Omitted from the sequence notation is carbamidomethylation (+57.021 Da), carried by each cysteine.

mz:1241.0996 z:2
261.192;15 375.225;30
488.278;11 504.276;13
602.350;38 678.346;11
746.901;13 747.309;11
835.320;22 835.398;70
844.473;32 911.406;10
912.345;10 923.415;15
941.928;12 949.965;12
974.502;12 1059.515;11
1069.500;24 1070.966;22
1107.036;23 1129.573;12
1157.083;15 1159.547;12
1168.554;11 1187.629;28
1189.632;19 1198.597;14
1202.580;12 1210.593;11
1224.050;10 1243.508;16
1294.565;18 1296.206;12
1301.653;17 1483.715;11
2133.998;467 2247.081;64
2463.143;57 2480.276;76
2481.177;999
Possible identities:
  AYIPNFESGSNNPVM(ox)EINLDLK: probable, 90%
Formula: C109H169N27O37S
Monoisotopic mass: 2480.1893 Da
Precursor mass error: -1.9 ppm
Matched intensity: 77%
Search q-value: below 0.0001
Protein match: Low-density lipoprotein receptor-related protein 2 (LRP2, F1N6H1)
Protein positions: 4115-4136
Taxon: Bos taurus
Measured neutral mass: 2480.185 Da
Order not shown by the fragments: A1-Y2, P4-E7, S8-N11, P13-M15, E16-I17, N18-L19, D20-K22
Matched peaks:
ion	m/z
y3	375.23
y5	602.35
y7	844.47
y10	1187.63
y11	1301.65
y19	2134.00
y20	2247.08
b7	835.40
b12	1294.57
parent	2481.18

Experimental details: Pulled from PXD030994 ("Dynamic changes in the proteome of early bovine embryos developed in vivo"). Material from Bos taurus was analysed. Recorded for this sample: strain: Holstein (donor dams); material: pooled embryos; setting: developed in vivo; time: blastocyst. For digestion, trypsin was used. The mass spectrometer used for acquisition was timsTOF Pro.